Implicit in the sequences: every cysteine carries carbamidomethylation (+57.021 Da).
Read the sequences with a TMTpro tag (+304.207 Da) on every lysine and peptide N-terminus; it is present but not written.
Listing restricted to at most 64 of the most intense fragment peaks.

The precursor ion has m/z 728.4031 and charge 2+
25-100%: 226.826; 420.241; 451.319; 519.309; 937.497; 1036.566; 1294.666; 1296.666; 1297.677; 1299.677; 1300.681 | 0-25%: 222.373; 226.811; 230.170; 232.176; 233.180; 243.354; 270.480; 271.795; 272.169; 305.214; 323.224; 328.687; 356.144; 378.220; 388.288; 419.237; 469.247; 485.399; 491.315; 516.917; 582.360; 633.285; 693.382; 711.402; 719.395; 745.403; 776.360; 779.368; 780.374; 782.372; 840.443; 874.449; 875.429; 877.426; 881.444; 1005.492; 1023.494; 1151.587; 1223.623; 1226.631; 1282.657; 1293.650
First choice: DVPEEMK
Assignment confidence: 99%
Other contenders: -
Formula: C51[13C]14H108N10[15N]4O20S
Calculated monoisotopic mass: 1454.7936 Da
Intensity explained: 59%
Backbone bonds with an ion: 6 of 6
Protein's organism: Bdellovibrio bacteriovorus
Precursor neutral mass: 1454.792 Da
Residues whose order the peaks leave open: none
Annotated peaks:
* 451.319 = y1
* 582.360 = y2
* 711.402 = y3
* 840.443 = y4
* 937.497 = y5
* 469.247 = y5(2+)
* 1036.566 = y6
* 420.241 = b1
* 519.309 = b2
* 745.403 = b4
* 874.449 = b5
* 1005.492 = b6
* 491.315 = a2
* 719.395 = prec-H2O(2+)
* 356.144 = internal PEE
* 305.214 = whole tag

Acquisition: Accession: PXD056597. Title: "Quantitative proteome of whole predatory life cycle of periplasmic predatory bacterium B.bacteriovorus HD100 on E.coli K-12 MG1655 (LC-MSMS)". The sample originates from Bdellovibrio bacteriovorus HD100. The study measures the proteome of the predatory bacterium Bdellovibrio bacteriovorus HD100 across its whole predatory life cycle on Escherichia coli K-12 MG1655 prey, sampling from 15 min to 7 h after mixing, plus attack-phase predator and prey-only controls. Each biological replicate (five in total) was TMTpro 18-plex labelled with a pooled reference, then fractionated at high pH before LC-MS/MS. Conditions of this sample: strain: HD100 and K-12 MG1655; material: cell pellet; genotype: wild type; medium: Ca/HEPES buffer. Enzyme used for proteolysis: trypsin. What were the spectra measured on? Orbitrap Fusion Lumos.